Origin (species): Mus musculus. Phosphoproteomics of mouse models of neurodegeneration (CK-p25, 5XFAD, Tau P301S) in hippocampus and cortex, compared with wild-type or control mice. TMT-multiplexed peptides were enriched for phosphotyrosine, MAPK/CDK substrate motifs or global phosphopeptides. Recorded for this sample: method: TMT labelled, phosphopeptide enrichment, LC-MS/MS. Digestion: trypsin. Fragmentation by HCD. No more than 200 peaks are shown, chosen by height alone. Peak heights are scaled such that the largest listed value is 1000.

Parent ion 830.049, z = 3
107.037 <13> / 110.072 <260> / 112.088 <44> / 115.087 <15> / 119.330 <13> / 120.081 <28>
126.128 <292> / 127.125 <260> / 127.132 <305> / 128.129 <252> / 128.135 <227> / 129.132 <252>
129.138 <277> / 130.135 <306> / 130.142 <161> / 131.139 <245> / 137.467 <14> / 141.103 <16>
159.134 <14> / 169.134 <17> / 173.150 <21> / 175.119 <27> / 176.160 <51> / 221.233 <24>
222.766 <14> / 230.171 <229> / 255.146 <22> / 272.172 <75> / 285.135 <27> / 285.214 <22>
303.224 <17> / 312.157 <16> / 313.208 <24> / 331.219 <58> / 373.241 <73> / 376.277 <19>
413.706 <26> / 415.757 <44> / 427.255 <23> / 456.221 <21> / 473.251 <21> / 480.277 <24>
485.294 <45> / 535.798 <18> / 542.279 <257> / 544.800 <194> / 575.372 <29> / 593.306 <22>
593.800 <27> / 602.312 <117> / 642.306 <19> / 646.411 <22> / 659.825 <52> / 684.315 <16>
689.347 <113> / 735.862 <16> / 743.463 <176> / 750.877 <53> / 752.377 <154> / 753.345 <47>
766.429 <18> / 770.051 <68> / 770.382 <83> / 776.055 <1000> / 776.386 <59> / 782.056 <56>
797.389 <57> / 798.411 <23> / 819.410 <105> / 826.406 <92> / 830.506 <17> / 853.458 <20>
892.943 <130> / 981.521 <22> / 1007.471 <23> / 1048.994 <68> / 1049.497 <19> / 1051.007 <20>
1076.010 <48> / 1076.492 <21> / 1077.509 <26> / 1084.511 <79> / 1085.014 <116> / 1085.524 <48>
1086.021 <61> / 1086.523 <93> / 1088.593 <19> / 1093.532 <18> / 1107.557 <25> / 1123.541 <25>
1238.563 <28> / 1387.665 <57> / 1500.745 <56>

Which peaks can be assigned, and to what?
175.119 = y(1), 272.172 = y(2), 473.251 = y(4), 415.757 = y(5)(2+), 480.277 = y(6)(2+), 1088.593 = y(7), 544.800 = y(7)(2+), 602.312 = y(8)(2+), 659.825 = y(9)(2+), 753.345 = b(4), 255.146 = y(2)-17, 456.221 = y(4)-17, 535.798 = y(7)-18(2+), 593.306 = y(8)-18(2+), 593.800 = y(8)-17(2+), 1387.665 = y(10)-98, 1500.745 = y(11)-98, 750.877 = y(11)-98(2+), 819.410 = y(12)-98(2+), 892.943 = y(13)-98(2+), 1007.471 = y(15)-98(2+), 542.279 = b(3)-64, 689.347 = b(4)-64, 826.406 = b(5)-64, 797.389 = parent-98(3+), 110.072 = Imm-H, 112.088 = Imm-R-17, 120.081 = Imm-F, 230.171 = whole tag, 126.128 = reporter, 127.125 = reporter, 127.132 = reporter, 128.129 = reporter, 128.135 = reporter, 129.132 = reporter, 129.138 = reporter, 130.135 = reporter, 130.142 = reporter, 131.139 = reporter

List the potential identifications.
1. (tmt)-M(ox)NDFHIS(ph)DDEEK(tmt)NSPR [99%]